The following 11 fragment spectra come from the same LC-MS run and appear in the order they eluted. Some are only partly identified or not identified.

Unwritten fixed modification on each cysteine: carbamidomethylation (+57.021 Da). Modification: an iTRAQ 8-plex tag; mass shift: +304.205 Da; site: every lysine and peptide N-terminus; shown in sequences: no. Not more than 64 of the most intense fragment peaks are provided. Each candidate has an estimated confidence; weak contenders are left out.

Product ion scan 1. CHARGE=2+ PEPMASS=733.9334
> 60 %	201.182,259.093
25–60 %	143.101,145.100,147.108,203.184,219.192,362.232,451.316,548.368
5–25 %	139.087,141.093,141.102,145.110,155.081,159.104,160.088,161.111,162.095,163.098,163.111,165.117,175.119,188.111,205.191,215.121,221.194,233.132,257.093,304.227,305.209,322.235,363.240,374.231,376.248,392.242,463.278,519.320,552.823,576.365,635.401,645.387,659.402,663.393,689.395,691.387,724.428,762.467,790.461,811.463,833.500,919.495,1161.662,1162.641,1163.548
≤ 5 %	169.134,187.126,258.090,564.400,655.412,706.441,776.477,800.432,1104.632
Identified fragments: 451.316 (y1); 564.400 (y2); 724.428 (y3); 811.463 (y4); 1104.632 (y7); 552.823 (y7^2); 362.232 (b1); 655.412 (b4); 305.209 (whole tag)
Sequence: GPPVSCIK isolated at M+1 (75%)

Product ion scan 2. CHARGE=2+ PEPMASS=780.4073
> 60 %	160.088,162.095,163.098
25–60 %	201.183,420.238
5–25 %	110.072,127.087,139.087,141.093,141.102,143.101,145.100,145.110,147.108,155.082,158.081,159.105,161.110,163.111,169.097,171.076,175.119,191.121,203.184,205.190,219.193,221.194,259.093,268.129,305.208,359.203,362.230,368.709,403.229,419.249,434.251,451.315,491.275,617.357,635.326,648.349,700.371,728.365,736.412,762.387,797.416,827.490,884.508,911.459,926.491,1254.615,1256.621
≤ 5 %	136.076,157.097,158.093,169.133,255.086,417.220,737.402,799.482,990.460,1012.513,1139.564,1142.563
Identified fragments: 175.119 (y1); 403.229 (y3); 700.371 (y6); 797.416 (y7); 911.459 (y8); 1139.564 (y10); 420.238 (b1); 648.349 (b3); 762.387 (b4); 158.093 (y1-17)
Sequence: DIDNPPAEVER isolated at M+1 (80%)

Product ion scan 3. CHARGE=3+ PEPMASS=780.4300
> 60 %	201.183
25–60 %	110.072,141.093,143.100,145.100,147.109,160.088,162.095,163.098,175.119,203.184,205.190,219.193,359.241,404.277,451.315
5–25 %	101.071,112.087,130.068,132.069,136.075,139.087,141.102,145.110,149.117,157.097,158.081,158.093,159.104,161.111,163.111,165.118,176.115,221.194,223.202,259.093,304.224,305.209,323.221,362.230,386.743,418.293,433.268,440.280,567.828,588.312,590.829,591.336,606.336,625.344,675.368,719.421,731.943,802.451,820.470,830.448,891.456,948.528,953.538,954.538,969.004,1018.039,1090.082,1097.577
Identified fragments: 175.119 (y1); 359.241 (y3); 588.312 (y5); 567.828 (y7^2); 625.344 (y8^2); 404.277 (b1); 606.336 (b3); 719.421 (b4); 820.470 (b5); 948.528 (b6); 158.093 (y1-17); 802.451 (b5-18); 1018.039 (b14-17^2); 101.071 (imm(Q)); 112.087 (imm(R-17))
Sequence: VSDLTQAAN[Deamidated]KNNDALR (85%); VSDLTQAANKN[Deamidated]NDALR (10%)
Same sequence; the site is what is uncertain.
Modified residues: deamidation on N9 | Theoretical neutral mass: 2338.2702 Da | Protein's organism: Homo sapiens

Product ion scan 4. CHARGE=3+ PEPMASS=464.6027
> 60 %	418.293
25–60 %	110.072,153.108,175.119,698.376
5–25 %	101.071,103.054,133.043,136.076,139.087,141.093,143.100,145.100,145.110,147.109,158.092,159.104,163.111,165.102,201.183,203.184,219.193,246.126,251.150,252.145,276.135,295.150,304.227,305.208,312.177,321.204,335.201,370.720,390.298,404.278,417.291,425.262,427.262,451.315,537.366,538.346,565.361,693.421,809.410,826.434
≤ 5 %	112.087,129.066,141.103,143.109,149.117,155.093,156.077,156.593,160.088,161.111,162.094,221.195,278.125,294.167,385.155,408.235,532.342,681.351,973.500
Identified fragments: 175.119 (y1); 312.177 (y2); 156.593 (y2^2); 425.262 (y3); 538.346 (y4); 698.376 (y5); 826.434 (y6); 973.500 (y7); 418.293 (b1); 565.361 (b2); 693.421 (b3); 158.092 (y1-17); 294.167 (y2-18); 295.150 (y2-17); 408.235 (y3-17); 681.351 (y5-17); 809.410 (y6-17); 390.298 (a1); 537.366 (a2); 251.150 (LH internal); 276.135 (FQ internal); 101.071 (imm(Q)); 110.072 (imm(H)); 112.087 (imm(R-17)); 133.043 (imm(C(cam)))
Sequence: LFQCLLHR isolated at M+1 (99%)
Modified residues: only the fixed ones | Theoretical neutral mass: 1389.7858 Da | Protein's organism: Homo sapiens

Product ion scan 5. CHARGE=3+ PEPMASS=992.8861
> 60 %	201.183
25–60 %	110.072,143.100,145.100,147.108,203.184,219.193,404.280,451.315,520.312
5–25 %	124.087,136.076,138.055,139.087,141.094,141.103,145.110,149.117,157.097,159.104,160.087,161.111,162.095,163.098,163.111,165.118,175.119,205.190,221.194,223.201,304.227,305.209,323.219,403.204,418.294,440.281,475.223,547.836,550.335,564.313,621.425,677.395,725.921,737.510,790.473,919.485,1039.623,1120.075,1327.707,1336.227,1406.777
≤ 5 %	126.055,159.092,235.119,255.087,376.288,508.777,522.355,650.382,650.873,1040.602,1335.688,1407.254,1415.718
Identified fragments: 451.315 (y1); 621.425 (y3); 1039.623 (y6); 520.312 (y6^2); 1120.075 (y17^2); 737.510 (b1); 547.836 (b5^2); 725.921 (b8^2); 305.209 (whole tag)
Sequence: KAGTQIENIEEDFRDGLK isolated at M+1 (65%)

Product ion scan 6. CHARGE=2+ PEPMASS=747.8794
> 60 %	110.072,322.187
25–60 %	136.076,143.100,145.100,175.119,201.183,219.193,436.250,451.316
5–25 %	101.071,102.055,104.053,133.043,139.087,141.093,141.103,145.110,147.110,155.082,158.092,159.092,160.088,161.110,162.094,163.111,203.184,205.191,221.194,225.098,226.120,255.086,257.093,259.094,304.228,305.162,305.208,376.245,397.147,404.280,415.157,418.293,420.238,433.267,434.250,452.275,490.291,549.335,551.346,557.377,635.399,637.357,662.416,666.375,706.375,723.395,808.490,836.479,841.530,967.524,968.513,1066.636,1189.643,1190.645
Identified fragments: 415.157 (y4); 452.275 (b1); 551.346 (b2); 666.375 (b3); 723.395 (b4); 836.479 (b5); 967.524 (b6); 397.147 (y4-18); 104.053 (imm(M)); 110.072 (imm(H))
Sequence: FVDGLMIHSGD (90%)
Modified residues: only the fixed ones | Theoretical neutral mass: 1493.7491 Da | Protein's organism: Homo sapiens | Peptide ends: one end was not made by the enzyme

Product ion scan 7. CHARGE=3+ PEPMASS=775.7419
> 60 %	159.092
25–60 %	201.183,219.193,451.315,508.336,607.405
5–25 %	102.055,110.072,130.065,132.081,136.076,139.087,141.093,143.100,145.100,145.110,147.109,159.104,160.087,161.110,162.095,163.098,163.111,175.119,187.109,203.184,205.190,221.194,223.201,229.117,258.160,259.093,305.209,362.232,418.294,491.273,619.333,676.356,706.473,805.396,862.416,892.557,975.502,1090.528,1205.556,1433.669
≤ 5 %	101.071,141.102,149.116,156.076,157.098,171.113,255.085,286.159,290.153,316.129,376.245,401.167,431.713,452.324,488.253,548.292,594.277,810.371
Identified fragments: 451.315 (y1); 508.336 (y2); 607.405 (y3); 706.473 (y4); 892.557 (y5); 362.232 (b1); 491.273 (b2); 548.292 (b3); 619.333 (b4); 676.356 (b5); 805.396 (b6); 862.416 (b7); 975.502 (b8); 1090.528 (b9); 1205.556 (b10); 1433.669 (b12); 157.098 (VG internal); 171.113 (GI internal); 229.117 (ID internal); 316.129 (EW internal); 401.167 (GIDD internal); 102.055 (imm(E)); 159.092 (imm(W)); 305.209 (whole tag)
Sequence: GEGAGEGIDDVEWVVGK (99%)
Modified residues: only the fixed ones | Theoretical neutral mass: 2324.2110 Da | Protein's organism: Homo sapiens | Peptide ends: one end was not made by the enzyme

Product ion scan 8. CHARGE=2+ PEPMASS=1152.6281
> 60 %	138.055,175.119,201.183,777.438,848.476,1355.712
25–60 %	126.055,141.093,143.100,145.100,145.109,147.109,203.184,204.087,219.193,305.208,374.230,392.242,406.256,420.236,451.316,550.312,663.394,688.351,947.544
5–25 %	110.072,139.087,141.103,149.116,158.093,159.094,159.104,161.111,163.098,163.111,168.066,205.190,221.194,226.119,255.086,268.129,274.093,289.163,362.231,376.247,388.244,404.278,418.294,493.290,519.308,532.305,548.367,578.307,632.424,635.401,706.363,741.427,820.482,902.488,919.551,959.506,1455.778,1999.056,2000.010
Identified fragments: 175.119 (y1); 688.351 (y6); 1355.712 (y12); 392.242 (b1); 493.290 (b2); 550.312 (b3); 663.394 (b4); 777.438 (b5); 848.476 (b6); 947.544 (b7); 158.093 (y1-17); 532.305 (b3-18); 635.401 (a4); 820.482 (a6); 919.551 (a7); 159.094 (imm(W))
Sequence: STGLNAVPSQILEGQWAAR isolated at M+2 (99%)
Modified residues: only the fixed ones | Theoretical neutral mass: 2301.2384 Da | Protein's organism: Homo sapiens

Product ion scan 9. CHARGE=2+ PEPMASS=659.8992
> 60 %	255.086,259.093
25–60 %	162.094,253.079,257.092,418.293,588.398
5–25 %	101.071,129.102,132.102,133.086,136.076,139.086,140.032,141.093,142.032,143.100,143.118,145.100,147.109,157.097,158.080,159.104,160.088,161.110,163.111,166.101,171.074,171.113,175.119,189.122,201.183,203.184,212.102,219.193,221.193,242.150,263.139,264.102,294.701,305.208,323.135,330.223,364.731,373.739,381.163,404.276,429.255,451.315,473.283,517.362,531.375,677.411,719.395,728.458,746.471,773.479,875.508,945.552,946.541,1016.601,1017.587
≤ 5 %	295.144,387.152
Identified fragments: 132.102 (y1); 189.122 (y2); 418.293 (b1); 517.362 (b2); 588.398 (b3); 746.471 (b5); 875.508 (b6); 946.541 (b7); 1017.587 (b8); 171.113 (y2-18); 728.458 (b5-18); 305.208 (whole tag)
Sequence: LVAASQ[Deamidated]AALGL (70%); LVAASQAALGL isolated at M+1 (25%)
Deamidation and a 13C precursor both add about 1 Da.
Protein's organism: Homo sapiens

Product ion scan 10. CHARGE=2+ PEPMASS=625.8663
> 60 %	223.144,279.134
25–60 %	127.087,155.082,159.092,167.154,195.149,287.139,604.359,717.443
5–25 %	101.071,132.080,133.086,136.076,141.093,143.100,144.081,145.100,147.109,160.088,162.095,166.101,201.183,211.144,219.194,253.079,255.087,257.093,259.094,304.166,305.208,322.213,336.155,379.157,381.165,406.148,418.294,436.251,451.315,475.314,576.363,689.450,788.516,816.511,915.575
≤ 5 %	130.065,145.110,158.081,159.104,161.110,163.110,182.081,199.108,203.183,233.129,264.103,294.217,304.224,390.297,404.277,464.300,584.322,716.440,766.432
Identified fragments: 182.081 (y1); 279.134 (y2); 336.155 (y3); 418.294 (b1); 475.314 (b2); 604.359 (b3); 717.443 (b4); 816.511 (b5); 915.575 (b6); 390.297 (a1); 576.363 (a3); 689.450 (a4); 788.516 (a5); 136.076 (imm(Y))
Sequence: LGELVVGPY (99%)
Modified residues: only the fixed ones | Theoretical neutral mass: 1249.7225 Da | Protein's organism: Homo sapiens | Peptide ends: one end was not made by the enzyme

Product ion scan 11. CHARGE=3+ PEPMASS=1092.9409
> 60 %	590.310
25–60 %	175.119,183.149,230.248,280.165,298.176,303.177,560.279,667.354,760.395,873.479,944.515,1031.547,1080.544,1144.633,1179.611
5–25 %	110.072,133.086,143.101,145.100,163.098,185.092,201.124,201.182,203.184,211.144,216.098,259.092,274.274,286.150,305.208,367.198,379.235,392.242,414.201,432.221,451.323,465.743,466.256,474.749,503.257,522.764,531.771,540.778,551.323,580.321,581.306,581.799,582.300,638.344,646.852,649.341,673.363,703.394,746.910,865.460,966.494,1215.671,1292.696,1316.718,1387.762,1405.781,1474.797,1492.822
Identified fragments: 175.119 (y1); 303.177 (y2); 432.221 (y3); 503.257 (y4); 560.279 (y5); 673.363 (y6); 760.395 (y7); 873.479 (y8); 944.515 (y9); 1031.547 (y10); 1144.633 (y11); 1215.671 (y12); 1316.718 (y13); 1387.762 (y14); 392.242 (b1); 580.321 (b3); 667.354 (b4); 865.460 (b6); 966.494 (b7); 1080.544 (b8); 1179.611 (b9); 1292.696 (b10); 1405.781 (b11); 1492.822 (b12); 286.150 (y2-17); 649.341 (b4-18); 1474.797 (b12-18); 183.149 (PL-28 internal); 185.092 (SP internal); 201.124 (LS internal); 211.144 (PL internal); 216.098 (TN internal); 280.165 (LSP-18 internal); 298.176 (LSP internal); 414.201 (PTTN internal)
Sequence: SSTSPTTNVLLSPLSVATALSALSLGAEQR isolated at M+1 (99%)
Modified residues: only the fixed ones | Theoretical neutral mass: 3274.7927 Da | Protein's organism: Homo sapiens

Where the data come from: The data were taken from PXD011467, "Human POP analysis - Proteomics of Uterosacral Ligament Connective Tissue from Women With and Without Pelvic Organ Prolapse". Sample species: Homo sapiens. Sample details: material: uterosacral ligament connective tissue. For digestion, trypsin was used. MS/MS acquired on Q Exactive.